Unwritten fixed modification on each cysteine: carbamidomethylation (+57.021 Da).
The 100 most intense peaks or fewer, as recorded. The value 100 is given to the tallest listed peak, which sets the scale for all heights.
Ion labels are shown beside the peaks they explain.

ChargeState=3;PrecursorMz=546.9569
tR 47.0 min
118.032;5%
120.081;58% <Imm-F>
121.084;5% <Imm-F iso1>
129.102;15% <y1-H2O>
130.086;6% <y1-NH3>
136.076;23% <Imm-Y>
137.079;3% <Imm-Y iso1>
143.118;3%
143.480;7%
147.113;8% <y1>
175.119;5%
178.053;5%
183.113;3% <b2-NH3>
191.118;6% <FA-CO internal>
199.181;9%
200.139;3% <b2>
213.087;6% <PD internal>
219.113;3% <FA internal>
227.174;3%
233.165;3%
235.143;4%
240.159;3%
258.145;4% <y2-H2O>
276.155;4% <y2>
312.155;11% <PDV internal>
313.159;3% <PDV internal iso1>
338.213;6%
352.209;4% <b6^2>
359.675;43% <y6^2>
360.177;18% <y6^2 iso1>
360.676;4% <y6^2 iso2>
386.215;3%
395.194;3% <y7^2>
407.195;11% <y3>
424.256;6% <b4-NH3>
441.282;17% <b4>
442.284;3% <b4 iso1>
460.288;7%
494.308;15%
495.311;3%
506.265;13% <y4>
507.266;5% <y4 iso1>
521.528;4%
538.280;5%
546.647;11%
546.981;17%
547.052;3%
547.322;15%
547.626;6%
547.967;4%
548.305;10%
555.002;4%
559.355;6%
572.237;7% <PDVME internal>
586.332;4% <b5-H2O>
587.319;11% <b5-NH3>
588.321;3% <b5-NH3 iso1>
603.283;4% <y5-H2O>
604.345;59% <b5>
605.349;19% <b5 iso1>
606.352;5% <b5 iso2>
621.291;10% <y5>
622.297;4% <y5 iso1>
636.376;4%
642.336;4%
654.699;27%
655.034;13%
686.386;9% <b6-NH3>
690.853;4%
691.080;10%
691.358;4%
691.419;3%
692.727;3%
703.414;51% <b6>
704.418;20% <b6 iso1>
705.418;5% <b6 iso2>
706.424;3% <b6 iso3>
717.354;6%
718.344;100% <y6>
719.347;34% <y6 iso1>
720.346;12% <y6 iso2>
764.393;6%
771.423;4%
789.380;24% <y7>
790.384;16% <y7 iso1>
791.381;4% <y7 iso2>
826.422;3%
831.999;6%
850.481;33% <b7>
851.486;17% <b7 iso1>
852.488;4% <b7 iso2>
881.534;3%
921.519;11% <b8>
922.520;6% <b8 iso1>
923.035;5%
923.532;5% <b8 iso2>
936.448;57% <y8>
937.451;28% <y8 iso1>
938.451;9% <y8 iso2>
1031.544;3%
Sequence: KAIQYVFAPDVMEK
How sure: 99%
Molecular formula: C76H119N17O21S
Calculated mass: 1637.8487 Da
Precursor mass error: +0.1 ppm
Backbone bonds with an ion: 11 of 13
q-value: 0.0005
Protein match: Condensin complex subunit 1 (dpy-28, Q9U2M1)
Residues: 229-242
Protein's organism: Caenorhabditis elegans
Neutral mass: 1637.849 Da

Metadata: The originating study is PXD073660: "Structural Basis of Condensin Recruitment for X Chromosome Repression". The sample was obtained from Caenorhabditis elegans. Sample details: treatment: BS3 cross-linking; dose: 0.5 mM BS3; extract: in-gel trypsin digest of cross-linked bands. Digestion: trypsin. Spectra from Orbitrap Ascend.